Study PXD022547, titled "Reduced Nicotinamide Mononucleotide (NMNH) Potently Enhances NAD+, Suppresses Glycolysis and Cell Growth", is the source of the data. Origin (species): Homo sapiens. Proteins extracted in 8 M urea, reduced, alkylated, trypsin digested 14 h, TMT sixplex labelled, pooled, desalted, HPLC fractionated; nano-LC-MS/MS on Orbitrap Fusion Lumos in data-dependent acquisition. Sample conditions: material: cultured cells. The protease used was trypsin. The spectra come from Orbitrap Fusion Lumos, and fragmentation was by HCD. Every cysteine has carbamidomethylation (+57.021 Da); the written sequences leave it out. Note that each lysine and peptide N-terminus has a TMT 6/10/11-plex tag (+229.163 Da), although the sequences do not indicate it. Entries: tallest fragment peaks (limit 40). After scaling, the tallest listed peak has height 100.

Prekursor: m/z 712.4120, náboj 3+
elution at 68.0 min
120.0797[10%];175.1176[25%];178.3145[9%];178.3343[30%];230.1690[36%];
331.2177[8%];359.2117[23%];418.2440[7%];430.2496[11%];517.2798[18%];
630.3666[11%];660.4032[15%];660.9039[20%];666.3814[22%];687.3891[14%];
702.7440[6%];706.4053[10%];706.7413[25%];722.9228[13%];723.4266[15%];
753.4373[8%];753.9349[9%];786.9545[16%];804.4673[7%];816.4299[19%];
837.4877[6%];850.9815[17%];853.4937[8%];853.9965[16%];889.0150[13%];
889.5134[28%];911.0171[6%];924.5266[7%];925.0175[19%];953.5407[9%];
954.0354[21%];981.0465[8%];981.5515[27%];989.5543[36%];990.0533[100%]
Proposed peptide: EASLGEASKLQQFLR, 0.99
Modifications: only the fixed ones | Error: -0.5 ppm | Intensity explained: 58% | Backbone bonds with an ion: 12 of 14 | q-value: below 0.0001 | Species: Homo sapiens | Order not fixed by the main ion series: A7-K9
Annotated peaks:
120.0797 → imm(F)
175.1176 → y1
230.1690 → cleaved tag
331.2177 → a1
359.2117 → b1
418.2440 → y3-NH3
430.2496 → b2
517.2798 → b3
630.3666 → b4
660.4032 → y9^2+
660.9039 → y9^2+ isotope
666.3814 → b9^2+
687.3891 → b5
706.4053 → precursor-H2O^3+
706.7413 → precursor-NH3^3+
722.9228 → b10^2+
723.4266 → b10^2+ isotope
753.4373 → y11^2+
753.9349 → y11^2+ isotope
786.9545 → b11^2+
804.4673 → y6
816.4299 → b6
850.9815 → b12^2+
853.4937 → y13^2+
853.9965 → y13^2+ isotope
889.0150 → y14^2+
924.5266 → b13^2+
981.0465 → b14^2+